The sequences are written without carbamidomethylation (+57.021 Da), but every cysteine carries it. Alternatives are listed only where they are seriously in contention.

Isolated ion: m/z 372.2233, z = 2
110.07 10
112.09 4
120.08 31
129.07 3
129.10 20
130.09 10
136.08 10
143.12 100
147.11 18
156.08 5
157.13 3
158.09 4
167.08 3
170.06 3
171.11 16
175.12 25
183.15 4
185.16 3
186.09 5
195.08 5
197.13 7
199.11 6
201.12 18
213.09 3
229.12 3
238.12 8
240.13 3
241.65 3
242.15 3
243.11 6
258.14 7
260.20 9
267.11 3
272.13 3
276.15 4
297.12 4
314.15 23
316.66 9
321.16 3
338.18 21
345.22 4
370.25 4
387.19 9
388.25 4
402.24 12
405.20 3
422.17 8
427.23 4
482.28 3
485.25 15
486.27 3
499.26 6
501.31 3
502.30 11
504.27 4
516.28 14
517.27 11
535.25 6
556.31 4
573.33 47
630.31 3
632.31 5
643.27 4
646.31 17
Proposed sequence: GLANQLK
Confidence: 0.98
Competing matches: none
Formula: C32H58N10O10
Monoisotopic mass: 742.4337 Da
Error: -2.3 ppm
Bond coverage: 5 of 6
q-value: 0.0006
Source protein: Stalled ribosome sensor GCN1 (Gcn1, E9PVA8)
Location: 302-308
Observed mass: 742.432 Da
Stretches of unproven order: G1-L2
Peak assignments:
a2 143.12
y5 573.33
ANQ internal 314.15
b4-H2O 338.18
y1-H2O 129.10
y1 147.11
b2 171.11
y4 502.30
y1-NH3 130.09
y2 260.20
y5-NH3 556.31
y3 388.25
LANQ internal 427.23
y3-H2O 370.25
b3 242.15

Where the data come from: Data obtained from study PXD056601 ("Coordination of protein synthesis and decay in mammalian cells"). The sample was sourced from Mus musculus. Enzymatic digestion was performed using trypsin. Instrument used: Orbitrap Exploris 480. Fragmentation used: HCD.